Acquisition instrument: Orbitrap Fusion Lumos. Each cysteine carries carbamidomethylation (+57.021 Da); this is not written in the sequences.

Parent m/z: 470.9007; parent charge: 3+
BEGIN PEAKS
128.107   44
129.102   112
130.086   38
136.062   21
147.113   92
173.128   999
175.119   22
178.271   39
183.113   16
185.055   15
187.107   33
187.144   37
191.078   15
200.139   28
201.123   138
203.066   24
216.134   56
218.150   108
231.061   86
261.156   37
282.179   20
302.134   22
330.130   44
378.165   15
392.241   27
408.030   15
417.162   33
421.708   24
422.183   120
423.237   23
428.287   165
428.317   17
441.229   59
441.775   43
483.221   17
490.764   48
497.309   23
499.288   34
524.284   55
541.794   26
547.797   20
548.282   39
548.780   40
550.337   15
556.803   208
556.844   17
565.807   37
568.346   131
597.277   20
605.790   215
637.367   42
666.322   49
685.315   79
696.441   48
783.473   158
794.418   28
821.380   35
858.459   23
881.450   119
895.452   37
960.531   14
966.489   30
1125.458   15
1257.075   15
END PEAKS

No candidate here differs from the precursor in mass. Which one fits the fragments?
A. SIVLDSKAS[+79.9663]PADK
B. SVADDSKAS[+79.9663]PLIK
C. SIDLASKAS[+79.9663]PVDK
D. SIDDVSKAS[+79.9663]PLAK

Answer: D

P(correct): 99%
Assigned peaks: y1 = 147.113, y2 = 218.150, y4 = 428.287, y6 = 666.322, y7 = 794.418, y8 = 881.450, y8²⁺ = 441.229, y9²⁺ = 490.764, y11²⁺ = 605.790, b2 = 201.123, b11²⁺ = 597.277, y1-H2O = 129.102, y1-NH3 = 130.086, y2-H2O = 200.139, y5-H3PO4 = 497.309, y6-H3PO4 = 568.346, y7-H3PO4 = 696.441, y8-H3PO4 = 783.473, y8-H3PO4²⁺ = 392.241, y9-H3PO4²⁺ = 441.775, y10-H3PO4²⁺ = 499.288, y11-H3PO4²⁺ = 556.803, b2-H2O = 183.113, a2 = 173.128, internal VS = 187.107, internal DD-CO = 203.066, internal SK = 216.134, internal DD = 231.061, internal PLA = 282.179, internal DVS = 302.134, internal DDV = 330.130, internal DDVS = 417.162